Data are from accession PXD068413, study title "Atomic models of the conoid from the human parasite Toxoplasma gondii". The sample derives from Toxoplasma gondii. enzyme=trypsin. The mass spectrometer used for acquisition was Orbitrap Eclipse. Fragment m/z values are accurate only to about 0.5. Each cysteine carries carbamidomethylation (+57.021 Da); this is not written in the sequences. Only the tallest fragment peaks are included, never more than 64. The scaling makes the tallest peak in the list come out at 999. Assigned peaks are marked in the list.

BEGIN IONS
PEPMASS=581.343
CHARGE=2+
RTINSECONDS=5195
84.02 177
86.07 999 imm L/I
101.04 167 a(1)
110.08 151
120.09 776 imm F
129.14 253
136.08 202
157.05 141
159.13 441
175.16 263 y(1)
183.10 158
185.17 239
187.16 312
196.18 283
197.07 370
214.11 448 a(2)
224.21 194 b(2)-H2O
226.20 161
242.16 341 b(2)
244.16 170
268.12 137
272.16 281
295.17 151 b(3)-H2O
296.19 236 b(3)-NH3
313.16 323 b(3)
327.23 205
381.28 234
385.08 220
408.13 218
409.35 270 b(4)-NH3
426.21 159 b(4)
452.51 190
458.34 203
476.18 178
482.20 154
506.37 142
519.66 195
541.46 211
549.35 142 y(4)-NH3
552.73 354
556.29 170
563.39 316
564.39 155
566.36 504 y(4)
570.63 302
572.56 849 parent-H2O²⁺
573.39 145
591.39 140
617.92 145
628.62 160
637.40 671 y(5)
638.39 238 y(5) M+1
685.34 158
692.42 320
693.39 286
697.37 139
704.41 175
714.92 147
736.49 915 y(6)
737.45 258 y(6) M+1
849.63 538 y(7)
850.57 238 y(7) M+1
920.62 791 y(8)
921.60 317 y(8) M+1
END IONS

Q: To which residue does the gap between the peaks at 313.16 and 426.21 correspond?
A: The two peaks differ by 113.05; this matches leucine or isoleucine (L/I), residue mass 113.08.

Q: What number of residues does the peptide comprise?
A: Peptide length = 10 residues.

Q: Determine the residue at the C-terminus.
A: It is arginine (R).

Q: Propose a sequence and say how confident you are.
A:
1. QLALVAPFFR	0.99

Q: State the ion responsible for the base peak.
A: The peak at m/z 86.07 is imm L/I: the immonium ion of leucine or isoleucine.

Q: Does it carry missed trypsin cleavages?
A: None.

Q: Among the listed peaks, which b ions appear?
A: b2, b3 and b4.

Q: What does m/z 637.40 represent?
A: The identity of the m/z 637.40 peak is y(5): the last 5 residues (APFFR), charge 1+.